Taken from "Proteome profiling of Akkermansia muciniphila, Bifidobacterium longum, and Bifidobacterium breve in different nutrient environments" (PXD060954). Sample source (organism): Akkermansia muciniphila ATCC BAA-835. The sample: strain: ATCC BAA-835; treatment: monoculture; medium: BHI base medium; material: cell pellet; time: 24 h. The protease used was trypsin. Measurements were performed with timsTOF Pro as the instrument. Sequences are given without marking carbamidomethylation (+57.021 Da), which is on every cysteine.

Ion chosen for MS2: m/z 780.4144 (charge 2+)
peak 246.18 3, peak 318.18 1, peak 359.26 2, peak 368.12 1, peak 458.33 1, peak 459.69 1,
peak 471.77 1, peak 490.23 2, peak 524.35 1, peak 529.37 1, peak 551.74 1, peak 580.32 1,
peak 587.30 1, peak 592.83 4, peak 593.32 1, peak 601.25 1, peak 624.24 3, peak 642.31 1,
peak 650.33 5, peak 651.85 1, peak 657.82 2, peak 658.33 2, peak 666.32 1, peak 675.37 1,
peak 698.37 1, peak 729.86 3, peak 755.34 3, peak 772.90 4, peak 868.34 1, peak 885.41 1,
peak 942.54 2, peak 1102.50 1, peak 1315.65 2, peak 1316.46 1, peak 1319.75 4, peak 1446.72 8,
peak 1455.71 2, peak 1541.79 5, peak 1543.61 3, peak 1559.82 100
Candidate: IFDNQHEFAVLVK
Confidence in the match: 0.99
Modified residues: none
Error: -0.1 ppm
Matched intensity: 76%
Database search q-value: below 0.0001
From protein: Tetratricopeptide repeat protein (Amuc_0965, B2UQR2)
Location: 488-500
Protein's organism: Akkermansia muciniphila
Precursor neutral mass: 1558.814 Da
Stretches of unproven order: E7-F8, V12-K13
What each peak is:
246.18 → y2+
318.18 → internal FAV
359.26 → y3+
458.33 → y4+
471.77 → y8++
490.23 → b4+
529.37 → y5+
592.83 → y10++
601.25 → b5-NH3+
650.33 → y11++
657.82 → b11++
698.37 → b12-H2O++
755.34 → b6+
942.54 → y8+
1102.50 → b9+
1446.72 → y12+
1559.82 → p+